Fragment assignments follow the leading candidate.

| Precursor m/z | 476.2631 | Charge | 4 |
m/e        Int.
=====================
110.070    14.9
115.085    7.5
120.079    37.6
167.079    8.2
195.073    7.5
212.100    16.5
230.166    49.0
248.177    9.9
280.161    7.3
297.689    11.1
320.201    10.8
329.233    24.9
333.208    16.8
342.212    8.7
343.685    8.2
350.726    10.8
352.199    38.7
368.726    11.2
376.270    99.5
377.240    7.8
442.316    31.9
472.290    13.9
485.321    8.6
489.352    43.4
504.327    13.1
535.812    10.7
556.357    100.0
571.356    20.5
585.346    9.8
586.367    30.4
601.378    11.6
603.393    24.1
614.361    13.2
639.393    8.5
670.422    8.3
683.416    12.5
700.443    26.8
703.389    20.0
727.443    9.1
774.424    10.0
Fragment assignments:
  376.270 y1
  489.352 y2
  603.393 y3
  700.443 y4
  350.726 y4^2
  329.233 b1
  442.316 b2
  556.357 b3
  703.389 b4
  774.424 b5
  586.367 y3-17
  683.416 y4-17
  342.212 y4-17^2
  639.393 b4-64
  212.100 int(NP)
  230.166 intact tag
Possible identities: {"[TMT6plex]-VLNM[Oxidation]AAENNPNIK[TMT6plex]": "99%"}
Modifications: a TMT 6/10/11-plex tag on the N-terminus, oxidation on M4 and a TMT 6/10/11-plex tag on K13 | Theoretical neutral mass: 1901.0446 Da | Matched intensity: 62% | Cleavages seen: 9 of 12 | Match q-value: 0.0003 | Precursor neutral mass: 1901.023 Da | Order not shown by the fragments: A6-N9

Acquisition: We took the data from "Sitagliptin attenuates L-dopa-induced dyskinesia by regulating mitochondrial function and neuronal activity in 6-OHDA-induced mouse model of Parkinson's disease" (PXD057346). Derived from Mus musculus. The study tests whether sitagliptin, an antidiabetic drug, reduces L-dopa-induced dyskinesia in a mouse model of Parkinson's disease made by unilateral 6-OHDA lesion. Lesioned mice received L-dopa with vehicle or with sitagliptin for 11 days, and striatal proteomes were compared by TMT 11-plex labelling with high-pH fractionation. Sample conditions: run type: fraction series; material: striatum; mixed conditions: vehicle + L-dopa and sitagliptin + L-dopa; fraction: fraction 01. enzyme=trypsin. Acquisition details: instrument Orbitrap Exploris 240, fragmentation HCD.